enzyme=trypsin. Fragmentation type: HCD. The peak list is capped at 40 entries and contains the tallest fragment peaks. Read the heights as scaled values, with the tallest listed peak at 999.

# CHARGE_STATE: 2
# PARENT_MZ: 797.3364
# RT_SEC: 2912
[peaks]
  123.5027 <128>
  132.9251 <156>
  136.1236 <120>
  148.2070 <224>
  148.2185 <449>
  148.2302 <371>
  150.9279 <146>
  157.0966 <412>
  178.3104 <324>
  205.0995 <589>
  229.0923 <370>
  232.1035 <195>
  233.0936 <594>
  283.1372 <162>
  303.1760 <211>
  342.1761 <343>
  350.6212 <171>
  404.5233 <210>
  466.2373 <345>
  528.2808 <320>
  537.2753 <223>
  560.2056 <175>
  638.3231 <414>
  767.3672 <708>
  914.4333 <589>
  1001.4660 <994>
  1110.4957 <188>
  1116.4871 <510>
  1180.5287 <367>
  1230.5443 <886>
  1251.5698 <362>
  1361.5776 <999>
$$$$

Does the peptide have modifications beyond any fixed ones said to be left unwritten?
None to report.

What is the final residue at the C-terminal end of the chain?
Arginine, written R.

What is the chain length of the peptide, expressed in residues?
13 amino acid residues.

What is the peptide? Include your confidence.
  TMMNDSFETAYQR - very high, 99%

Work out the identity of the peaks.
y2+	303.1760
y3+	466.2373
y4+	537.2753
y5+	638.3231
y6+	767.3672
y7+	914.4333
y8+	1001.4660
y9+	1116.4871
y10+	1230.5443
y11+	1361.5776
b2+	233.0936
a2+	205.0995

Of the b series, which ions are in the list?
b2.